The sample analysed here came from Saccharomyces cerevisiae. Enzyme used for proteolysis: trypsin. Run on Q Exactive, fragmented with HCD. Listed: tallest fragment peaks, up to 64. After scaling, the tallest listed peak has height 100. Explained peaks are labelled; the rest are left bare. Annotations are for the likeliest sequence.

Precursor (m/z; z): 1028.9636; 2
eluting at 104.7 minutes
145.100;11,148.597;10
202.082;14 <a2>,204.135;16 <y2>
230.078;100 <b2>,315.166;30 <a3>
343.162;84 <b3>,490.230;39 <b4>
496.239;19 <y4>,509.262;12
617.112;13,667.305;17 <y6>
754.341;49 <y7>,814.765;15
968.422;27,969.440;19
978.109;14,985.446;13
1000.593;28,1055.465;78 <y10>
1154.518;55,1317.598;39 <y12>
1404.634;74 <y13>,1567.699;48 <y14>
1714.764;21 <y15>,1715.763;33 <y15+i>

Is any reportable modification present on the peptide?
Modifications to report: none.

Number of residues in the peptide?
Length: 18 residues.

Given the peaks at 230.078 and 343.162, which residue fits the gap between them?
Observed difference: 113.084. Matching residue: leucine or isoleucine (L/I). Residue mass: 113.084.

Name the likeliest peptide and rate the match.
* DNIFYSYVSDVSGNYEGK | 99%

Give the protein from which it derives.
Clustered mitochondria protein 1 (CLU1, Q03690), residues 426 to 443.